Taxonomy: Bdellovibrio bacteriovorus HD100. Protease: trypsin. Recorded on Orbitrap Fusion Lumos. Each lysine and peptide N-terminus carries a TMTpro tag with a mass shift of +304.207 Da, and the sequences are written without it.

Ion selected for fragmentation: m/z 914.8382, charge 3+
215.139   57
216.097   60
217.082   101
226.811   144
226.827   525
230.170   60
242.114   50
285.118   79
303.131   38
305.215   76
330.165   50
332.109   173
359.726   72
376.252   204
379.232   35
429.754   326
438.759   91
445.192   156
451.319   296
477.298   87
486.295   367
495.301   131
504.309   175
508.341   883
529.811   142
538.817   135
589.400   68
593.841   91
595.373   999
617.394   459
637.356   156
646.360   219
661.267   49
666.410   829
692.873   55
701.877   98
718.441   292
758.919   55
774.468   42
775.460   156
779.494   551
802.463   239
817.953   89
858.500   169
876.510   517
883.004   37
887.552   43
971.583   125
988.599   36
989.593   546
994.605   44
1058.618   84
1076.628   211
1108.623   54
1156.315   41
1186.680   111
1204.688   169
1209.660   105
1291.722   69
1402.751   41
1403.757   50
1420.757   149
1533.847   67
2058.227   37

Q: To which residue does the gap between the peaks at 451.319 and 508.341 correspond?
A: The gap is 57.022, which matches glycine (G), residue mass 57.021.

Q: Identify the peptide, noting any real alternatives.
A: AQITGTLSQSEITDDVLASGK (confidence 99%)

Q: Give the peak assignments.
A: 595.37: y3, 508.34: y2, 666.41: y4, 779.49: y5, 989.59: b7, 876.51: b6, 617.39: b3, 486.30: b2-H2O, 451.32: y1, 718.44: b4, 1076.63: b8, 376.25: b1, 504.31: b2, 332.11: int(TDD), 1204.69: b9, 858.50: b6-H2O, 445.19: int(ITDD), 775.46: b5, 1420.76: b11, 971.58: b7-H2O, 1186.68: b9-H2O, 1209.66: y9, 217.08: int(SE), 1058.62: b8-H2O, 285.12: int(SQS-H2O), 305.22: whole tag, 1291.72: b10, 589.40: a3, 1533.85: b12, 216.10: int(SQ), 215.14: int(IT), 1108.62: y8, 1403.76: b11-H2O M+1, 330.17: int(SEI), 1402.75: b11-H2O, 303.13: int(SQS)

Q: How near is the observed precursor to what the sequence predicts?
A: Theory gives m/z 914.8387; the error is then -0.6 ppm.

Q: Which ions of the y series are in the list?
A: y1, y2, y3, y4, y5, y8 and y9.

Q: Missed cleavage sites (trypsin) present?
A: No missed sites.